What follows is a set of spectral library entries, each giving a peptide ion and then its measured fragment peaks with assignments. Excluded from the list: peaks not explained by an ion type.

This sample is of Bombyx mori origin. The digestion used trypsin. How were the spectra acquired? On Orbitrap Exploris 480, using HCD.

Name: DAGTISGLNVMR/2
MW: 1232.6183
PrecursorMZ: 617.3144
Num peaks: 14
159.077 26 a2
175.119 12 y1
187.072 26 b2
201.124 5 int. IS
244.093 16 b3
327.131 28 b4-H2O
345.141 17 b4
440.217 8 b5-H2O
519.273 8 y4
689.379 34 y6
776.410 100 y7
889.496 40 y8
990.542 6 y9
1047.560 13 y10
How sure: firm

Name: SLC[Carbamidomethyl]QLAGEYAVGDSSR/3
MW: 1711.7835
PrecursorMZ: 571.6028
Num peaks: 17
157.134 33 int. LA-CO
158.093 13 y1-NH3
173.129 30 a2
175.119 58 y1
185.129 30 int. LA
187.071 11 int. GE
201.124 13 b2
242.150 15 int. QL
289.098 16 int. C[Carbamidomethyl]Q
349.184 36 y3
402.180 12 int. LC[Carbamidomethyl]Q
464.211 14 y4
521.231 100 y5
620.301 54 y6
691.339 36 y7
854.404 15 y8
859.399 14 b8
How sure: firm

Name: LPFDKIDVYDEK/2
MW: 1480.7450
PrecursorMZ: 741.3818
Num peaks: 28
183.150 36 a2
211.145 31 b2
217.135 29 int. PF-CO
244.129 8 int. DK
245.129 14 int. PF
258.146 50 y2-H2O
276.156 50 y2
360.157 30 int. PFD
391.185 23 y3
473.241 13 b4
488.252 17 int. PFDK
554.247 22 y4
601.338 20 b5
636.313 15 y10 2+
653.316 24 y5
684.840 100 y11 2+
714.427 8 b6
716.363 11 int. PFDKID
732.380 14 prec-H2O 2+
768.342 33 y6
829.448 10 b7
881.430 36 y7
928.518 11 b8
1009.522 25 y8
1124.551 43 y9
1206.616 13 b10
1271.623 42 y10
1368.668 12 y11
How sure: firm

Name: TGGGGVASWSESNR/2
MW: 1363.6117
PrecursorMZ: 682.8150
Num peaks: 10
175.120 13 y1
312.130 17 b5-H2O
330.142 13 b5
592.271 24 y5
778.356 31 y6
865.383 57 y7
918.412 13 y8-H2O
936.420 100 y8
1035.488 19 y9
1092.514 12 y10
How sure: firm

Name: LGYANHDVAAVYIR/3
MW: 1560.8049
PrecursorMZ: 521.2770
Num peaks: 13
171.113 36 b2
175.119 100 y1
288.204 20 y2
451.268 41 y3
550.338 27 y4
606.314 24 y11-NH3 2+
621.376 42 y5
692.414 59 y6
716.356 20 y13-NH3 2+
724.869 36 y13 2+
791.481 45 y7
906.507 72 y8
1043.568 21 y9
How sure: firm